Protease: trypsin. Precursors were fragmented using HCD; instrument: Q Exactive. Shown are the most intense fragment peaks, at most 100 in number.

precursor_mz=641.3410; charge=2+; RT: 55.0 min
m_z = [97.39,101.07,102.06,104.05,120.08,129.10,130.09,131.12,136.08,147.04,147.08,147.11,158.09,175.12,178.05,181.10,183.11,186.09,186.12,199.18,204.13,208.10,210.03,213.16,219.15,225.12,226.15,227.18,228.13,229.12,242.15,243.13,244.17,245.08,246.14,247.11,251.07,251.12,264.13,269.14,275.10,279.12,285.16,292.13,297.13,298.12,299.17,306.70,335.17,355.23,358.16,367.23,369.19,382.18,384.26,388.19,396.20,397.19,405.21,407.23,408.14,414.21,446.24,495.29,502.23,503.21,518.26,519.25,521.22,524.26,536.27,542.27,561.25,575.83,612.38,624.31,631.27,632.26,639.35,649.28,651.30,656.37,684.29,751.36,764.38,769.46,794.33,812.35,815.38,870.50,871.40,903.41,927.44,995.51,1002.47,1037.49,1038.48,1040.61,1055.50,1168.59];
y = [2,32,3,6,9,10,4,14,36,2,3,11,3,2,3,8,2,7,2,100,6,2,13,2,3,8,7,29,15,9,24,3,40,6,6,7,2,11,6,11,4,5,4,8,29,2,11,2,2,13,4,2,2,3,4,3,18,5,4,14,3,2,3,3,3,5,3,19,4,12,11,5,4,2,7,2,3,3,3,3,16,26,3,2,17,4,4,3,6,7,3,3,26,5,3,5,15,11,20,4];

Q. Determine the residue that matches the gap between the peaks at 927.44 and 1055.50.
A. Measured gap 128.06 versus residue mass 128.06: a match to glutamine (Q).

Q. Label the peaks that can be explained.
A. 199.18 [a2], 244.17 [y2], 136.08 [imm. Y], 101.07 [imm. Q], 227.18 [b2], 927.44 [y7], 242.15 [int(IQ)], 1055.50 [y8], 764.38 [y6], 651.30 [y5], 1038.48 [y8-NH3], 407.23 [y3], 355.23 [b3], 147.11 [y1], 536.27 [y4], 129.10 [y1-H2O], 229.12 [int(LD)], 292.13 [int(QY)], 226.15 [y2-H2O], 245.08 [int(DE)], 264.13 [int(QY-CO)], 1037.49 [y8-H2O], 1168.59 [y9], 130.09 [y1-NH3], 521.22 [int(YLDE)], 405.21 [int(IQY)], 358.16 [int(LDE)], 408.14 [int(DEY)], 518.26 [y4-H2O], 102.06 [imm. E]

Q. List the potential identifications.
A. IIQYLDEYPK
How sure: 99%

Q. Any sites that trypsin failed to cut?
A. No.

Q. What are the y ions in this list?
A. y1, y2, y3, y4, y5, y6, y7, y8 and y9.

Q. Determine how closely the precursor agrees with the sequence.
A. Calc. m/z 641.3399, error +1.7 ppm.

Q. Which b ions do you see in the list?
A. b2 and b3.